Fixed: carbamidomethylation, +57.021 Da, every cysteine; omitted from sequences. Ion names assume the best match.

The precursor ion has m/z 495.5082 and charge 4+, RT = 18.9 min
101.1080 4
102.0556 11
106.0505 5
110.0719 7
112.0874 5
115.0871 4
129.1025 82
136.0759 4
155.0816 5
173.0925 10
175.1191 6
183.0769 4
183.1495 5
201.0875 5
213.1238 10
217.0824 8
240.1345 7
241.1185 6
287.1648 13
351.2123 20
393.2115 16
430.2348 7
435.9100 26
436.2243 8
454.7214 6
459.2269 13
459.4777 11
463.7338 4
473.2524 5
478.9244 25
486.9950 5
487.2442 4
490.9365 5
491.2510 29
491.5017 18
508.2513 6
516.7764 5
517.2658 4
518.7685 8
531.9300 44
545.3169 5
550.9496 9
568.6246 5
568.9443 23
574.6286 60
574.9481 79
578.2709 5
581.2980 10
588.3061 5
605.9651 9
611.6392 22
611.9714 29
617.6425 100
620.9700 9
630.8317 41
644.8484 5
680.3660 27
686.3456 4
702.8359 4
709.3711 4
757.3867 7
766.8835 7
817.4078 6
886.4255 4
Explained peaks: 545.3169: y5, 351.2123: y6++, 518.7685: y9++, 435.9100: y11+++, 478.9244: y12+++, 517.2658: y13+++, 550.9496: y14+++, 574.6286: y15+++, 617.6425: y16+++, 430.2348: b4, 611.6392: b16+++, 129.1025: y1-H2O, 588.3061: y10-NH3++, 644.8484: y11-NH3++, 709.3711: y12-NH3++, 766.8835: y13-NH3++, 817.4078: y14-NH3++, 240.1345: b2-H2O, 241.1185: b2-NH3, 463.7338: b8-NH3++, 101.1080: a1, 491.2510: precursor-NH3++++, 102.0556: imm E, 112.0874: imm R-NH3, 136.0759: imm Y, 491.5017: precursor-NH3++++ isotope, 611.9714: b16+++ isotope
Likeliest peptide: KEATDELRGYDRAGNRK
Posterior probability: 0.99
Elemental formula: C81H135N29O29 | Calculated mass: 1977.9980 Da | Error: +2.8 ppm | Neutral mass: 1978.004 Da | Residues the ladder does not order: L7-R8, G9-D11, A13-R16

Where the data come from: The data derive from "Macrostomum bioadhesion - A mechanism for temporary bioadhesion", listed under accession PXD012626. Derived from Macrostomum lignano. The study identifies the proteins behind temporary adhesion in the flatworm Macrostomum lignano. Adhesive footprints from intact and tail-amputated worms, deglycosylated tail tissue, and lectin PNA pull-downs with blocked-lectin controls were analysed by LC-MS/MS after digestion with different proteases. Experimental condition: strain: DV1; material: tail tissue; extract: deglycosylated. The sample was digested using Lys-N. Precursors were fragmented using HCD; instrument: Q Exactive.